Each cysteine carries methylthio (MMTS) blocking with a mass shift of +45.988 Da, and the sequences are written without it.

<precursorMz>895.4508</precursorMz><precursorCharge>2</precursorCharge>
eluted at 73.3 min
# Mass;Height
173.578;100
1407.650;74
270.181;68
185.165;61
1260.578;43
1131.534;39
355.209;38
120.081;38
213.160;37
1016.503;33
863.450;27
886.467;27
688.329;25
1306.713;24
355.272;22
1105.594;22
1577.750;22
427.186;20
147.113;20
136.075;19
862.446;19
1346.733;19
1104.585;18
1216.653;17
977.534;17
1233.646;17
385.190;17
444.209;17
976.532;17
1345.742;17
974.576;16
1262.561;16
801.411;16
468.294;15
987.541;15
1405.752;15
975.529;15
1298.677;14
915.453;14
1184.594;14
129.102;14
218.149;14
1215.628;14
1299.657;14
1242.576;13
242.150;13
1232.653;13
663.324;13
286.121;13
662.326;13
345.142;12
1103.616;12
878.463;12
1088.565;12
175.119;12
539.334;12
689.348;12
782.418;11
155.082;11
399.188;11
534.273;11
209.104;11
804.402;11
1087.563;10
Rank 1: LVGLFEDTNLCAIHAK, probability 99%
PTMs: only the fixed ones | Elemental formula: C79H128N20O23S2 | Calculated mass: 1788.8903 Da | Precursor error: -1.8 ppm | Bonds covered: 14 of 15 | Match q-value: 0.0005 | Measured neutral mass: 1788.887 Da | Stretches of unproven order: L1-V2
Peak identities: imm(F) 120.08 | y1-18 129.10 | y1 147.11 | a2 185.17 | int(HA) 209.10 | b2 213.16 | y2 218.15 | b3 270.18 | y3 355.21 | int(DTNL) 444.21 | y4 468.29 | y5 539.33 | y6 688.33 | y7 801.41 | y8 915.45 | y9 1016.50 | y10 1131.53 | y11-18 1242.58 | y11 1260.58 | y12 1407.65 | y14 1577.75

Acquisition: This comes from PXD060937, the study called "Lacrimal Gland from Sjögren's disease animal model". Sample origin: Mus musculus. The study compares the lacrimal gland proteome of a mouse model of Sjögren's disease and aqueous-deficient dry eye with wild-type control mice. Lacrimal glands from 38-week-old male NOD-derived NOR/LtJ mice and age- and sex-matched BALB/c controls were analysed by label-free quantitative proteomics. The sample: material: lacrimal gland; strain: BALB/c; health: healthy control; time: 38 weeks of age; extract: urea lysate, S-Trap tryptic digest. Proteins were cut into peptides with trypsin. Spectra were acquired by HCD fragmentation; the instrument was Orbitrap Fusion ETD.